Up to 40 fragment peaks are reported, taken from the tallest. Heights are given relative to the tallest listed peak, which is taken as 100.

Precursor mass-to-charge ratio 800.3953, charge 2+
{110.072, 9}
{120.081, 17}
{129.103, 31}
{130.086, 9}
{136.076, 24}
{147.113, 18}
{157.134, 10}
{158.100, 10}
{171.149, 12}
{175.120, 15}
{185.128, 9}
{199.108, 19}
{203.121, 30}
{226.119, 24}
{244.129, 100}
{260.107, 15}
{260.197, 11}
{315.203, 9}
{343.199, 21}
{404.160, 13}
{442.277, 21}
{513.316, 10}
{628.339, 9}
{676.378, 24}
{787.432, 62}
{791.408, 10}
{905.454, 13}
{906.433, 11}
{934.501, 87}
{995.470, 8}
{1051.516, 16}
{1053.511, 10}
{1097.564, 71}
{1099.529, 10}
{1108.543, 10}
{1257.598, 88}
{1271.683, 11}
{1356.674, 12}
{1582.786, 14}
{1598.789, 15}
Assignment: SGVVC[Carbamidomethyl]YFGNNEIIK - high
Theoretical neutral mass: 1598.7763 Da
Bond coverage: 7 of 13
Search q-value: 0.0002
Organism: Trypanosoma brucei
Measured neutral mass: 1598.776 Da
Fragment matches:
147.11 → y1
260.20 → y2
787.43 → y7
934.50 → y8
1097.56 → y9
1257.60 → y10
1356.67 → y11
244.13 → b3
343.20 → b4
129.10 → y1-H2O
130.09 → y1-NH3
226.12 → b3-H2O
315.20 → a4
260.11 → internal VC[Carbamidomethyl]
120.08 → Imm-F
136.08 → Imm-Y

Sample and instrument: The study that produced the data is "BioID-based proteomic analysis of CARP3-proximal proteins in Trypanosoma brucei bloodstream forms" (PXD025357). Sample source (organism): Trypanosoma brucei. The study asks which proteins lie close to the flagellar tip protein CARP3, which is needed for social motility and tsetse fly salivary gland colonization in Trypanosoma brucei. The sample: material: cells; time: bloodstream form. The protease here was trypsin. Spectra were acquired on Q Exactive. Multiply charged fragments may be listed at their singly charged m/z, since the data were charge-deconvoluted.